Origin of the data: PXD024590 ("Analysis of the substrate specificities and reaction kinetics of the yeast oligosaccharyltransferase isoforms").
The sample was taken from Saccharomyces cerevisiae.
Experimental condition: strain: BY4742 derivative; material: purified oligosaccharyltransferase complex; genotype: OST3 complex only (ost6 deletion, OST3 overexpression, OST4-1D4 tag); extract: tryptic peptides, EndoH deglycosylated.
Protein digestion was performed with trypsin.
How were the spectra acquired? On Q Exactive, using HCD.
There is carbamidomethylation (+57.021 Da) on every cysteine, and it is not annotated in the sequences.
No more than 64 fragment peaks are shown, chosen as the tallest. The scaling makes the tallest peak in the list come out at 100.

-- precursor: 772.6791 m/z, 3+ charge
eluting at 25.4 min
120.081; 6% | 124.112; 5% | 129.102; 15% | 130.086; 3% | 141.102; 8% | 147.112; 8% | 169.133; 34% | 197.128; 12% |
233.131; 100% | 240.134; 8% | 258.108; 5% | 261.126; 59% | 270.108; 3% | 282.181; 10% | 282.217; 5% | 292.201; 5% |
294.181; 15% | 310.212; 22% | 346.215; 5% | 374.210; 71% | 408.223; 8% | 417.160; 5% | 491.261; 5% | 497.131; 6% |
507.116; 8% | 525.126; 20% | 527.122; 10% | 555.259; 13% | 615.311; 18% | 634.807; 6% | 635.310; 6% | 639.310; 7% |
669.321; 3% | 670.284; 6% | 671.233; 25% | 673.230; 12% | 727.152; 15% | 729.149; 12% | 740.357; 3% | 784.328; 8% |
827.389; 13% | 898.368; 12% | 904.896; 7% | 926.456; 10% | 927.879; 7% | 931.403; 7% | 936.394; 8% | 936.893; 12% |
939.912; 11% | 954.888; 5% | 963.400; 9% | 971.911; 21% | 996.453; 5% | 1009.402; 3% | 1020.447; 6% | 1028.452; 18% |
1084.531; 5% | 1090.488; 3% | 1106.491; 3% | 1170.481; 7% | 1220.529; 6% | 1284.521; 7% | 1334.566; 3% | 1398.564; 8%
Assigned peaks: 147.112 = y1 +K, 294.181 = y2 +F, 408.223 = y3 +N, 555.259 = y4 +M(ox), 670.284 = y5 +D, 784.328 = y6 +N, 898.368 = y7 +N, 1170.481 = y10 +GSQ, 1284.521 = y11 +N, 1398.564 = y12 +N, 936.394 = y16++, 971.911 = y17++ +A, 1028.452 = y18++ +I, 261.126 = b2 +M(ox)L, 374.210 = b3 +I, 129.102 = y1-H2O, 130.086 = y1-NH3, 491.261 = y4-CH4SO, 1009.402 = y8-NH3, 1220.529 = y11-CH4SO, 1334.566 = y12-CH4SO, 927.879 = y16-NH3++, 939.912 = y17-CH4SO++, 963.400 = y17-NH3++, 996.453 = y18-CH4SO++, 197.128 = b2-CH4SO, 310.212 = b3-CH4SO, 233.131 = a2, 346.215 = a3, 417.160 = internal-ASEE, 120.081 = immonium F, 936.893 = y16++ 13C
Leading candidate: M(ox)LIASEEKNNGSQNNDM(ox)NFK, probability 0.99
Mods: oxidation on M1 and oxidation on M17
Chemical formula: C93H150N28O37S2
Calculated mass: 2315.0158 Da
Source protein: Nucleoporin NUP116/NSP116 (NUP116, Q02630)
Residues: 864-883
Organism: Saccharomyces cerevisiae
Precursor neutral mass: 2315.015 Da
Order taken from the database: M1-L2, S5-K8, G11-Q13